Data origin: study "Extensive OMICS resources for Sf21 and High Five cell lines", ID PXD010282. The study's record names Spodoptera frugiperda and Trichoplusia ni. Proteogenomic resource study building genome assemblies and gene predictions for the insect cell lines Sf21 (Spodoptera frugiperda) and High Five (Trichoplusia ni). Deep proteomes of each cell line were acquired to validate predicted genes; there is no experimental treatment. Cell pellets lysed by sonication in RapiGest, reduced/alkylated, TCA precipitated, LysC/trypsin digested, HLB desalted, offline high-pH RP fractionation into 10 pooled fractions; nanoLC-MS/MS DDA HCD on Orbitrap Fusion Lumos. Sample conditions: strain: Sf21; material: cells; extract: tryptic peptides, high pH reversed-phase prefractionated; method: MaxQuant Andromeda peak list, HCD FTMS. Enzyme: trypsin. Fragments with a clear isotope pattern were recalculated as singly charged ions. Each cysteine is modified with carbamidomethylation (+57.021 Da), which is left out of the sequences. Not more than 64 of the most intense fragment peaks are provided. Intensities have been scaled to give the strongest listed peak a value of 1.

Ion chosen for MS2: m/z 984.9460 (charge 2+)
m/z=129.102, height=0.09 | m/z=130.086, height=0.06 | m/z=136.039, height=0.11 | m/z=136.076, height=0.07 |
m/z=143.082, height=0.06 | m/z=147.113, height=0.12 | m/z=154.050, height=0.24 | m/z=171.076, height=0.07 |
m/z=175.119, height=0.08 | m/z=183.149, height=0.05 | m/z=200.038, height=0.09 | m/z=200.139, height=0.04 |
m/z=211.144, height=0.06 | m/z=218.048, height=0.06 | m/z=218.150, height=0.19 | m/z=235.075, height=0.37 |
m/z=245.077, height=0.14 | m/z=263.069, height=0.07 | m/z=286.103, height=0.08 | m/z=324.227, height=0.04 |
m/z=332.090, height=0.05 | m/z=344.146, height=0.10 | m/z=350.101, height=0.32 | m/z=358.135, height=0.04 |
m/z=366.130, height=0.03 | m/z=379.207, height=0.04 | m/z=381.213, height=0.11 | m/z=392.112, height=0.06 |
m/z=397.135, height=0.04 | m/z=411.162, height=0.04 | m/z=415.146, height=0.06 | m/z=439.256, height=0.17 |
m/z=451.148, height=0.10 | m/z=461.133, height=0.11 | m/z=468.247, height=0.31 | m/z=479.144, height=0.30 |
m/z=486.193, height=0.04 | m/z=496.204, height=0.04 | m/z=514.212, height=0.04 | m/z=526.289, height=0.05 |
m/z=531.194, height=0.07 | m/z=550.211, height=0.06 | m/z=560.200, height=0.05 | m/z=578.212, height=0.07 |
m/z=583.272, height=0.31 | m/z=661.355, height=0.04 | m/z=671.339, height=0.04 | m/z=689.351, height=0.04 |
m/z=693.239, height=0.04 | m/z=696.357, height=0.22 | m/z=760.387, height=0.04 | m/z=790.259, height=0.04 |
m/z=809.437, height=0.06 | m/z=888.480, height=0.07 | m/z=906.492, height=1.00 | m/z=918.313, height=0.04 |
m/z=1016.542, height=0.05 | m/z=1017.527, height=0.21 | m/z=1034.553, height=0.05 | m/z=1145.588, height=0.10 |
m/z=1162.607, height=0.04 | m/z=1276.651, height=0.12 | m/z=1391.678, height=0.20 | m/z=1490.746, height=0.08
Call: SM[Oxidation]DEVDNQQPLLDSYAK
Estimated confidence: very high, 99%
Next best: none found
Modified residues: oxidation on M2
Calculated mass: 1967.8782 Da
Precursor mass error: -0.4 ppm
Bonds covered: 15 of 16
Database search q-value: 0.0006
Source protein: Myotubularin-related protein 9 (LOC118262205, A0A2H1W818)
Protein positions: 271-287
Taxon: Spodoptera frugiperda
Order not shown by the fragments: S1-M2
Peak annotations:
129.102 → y1-18
130.086 → y1-17
136.076 → imm. Y
147.113 → y1
171.076 → b2-64
183.149 → int(PL-28)
200.139 → y2-18
211.144 → int(PL)
218.150 → y2
235.075 → b2
245.077 → int(DE)
263.069 → int(M[Oxidation]D)
286.103 → b3-64
324.227 → int(PLL)
332.090 → b3-18
344.146 → int(DEV)
350.101 → b3
358.135 → int(DNQ)
366.130 → int(DSY)
381.213 → y3
392.112 → int(M[Oxidation]DE)
415.146 → b4-64
439.256 → int(PLLD)
451.148 → a4
461.133 → b4-18
468.247 → y4
479.144 → b4
486.193 → int(DNQQ)
514.212 → b5-64
526.289 → int(PLLDS)
560.200 → b5-18
578.212 → b5
583.272 → y5
689.351 → int(PLLDSY)
693.239 → b6
696.357 → y6
790.259 → b7-17
809.437 → y7
888.480 → y8-18
906.492 → y8
918.313 → b8-17
1016.542 → y9-18
1017.527 → y9-17
1034.553 → y9
1145.588 → y10-17
1162.607 → y10
1276.651 → y11
1391.678 → y12
1490.746 → y13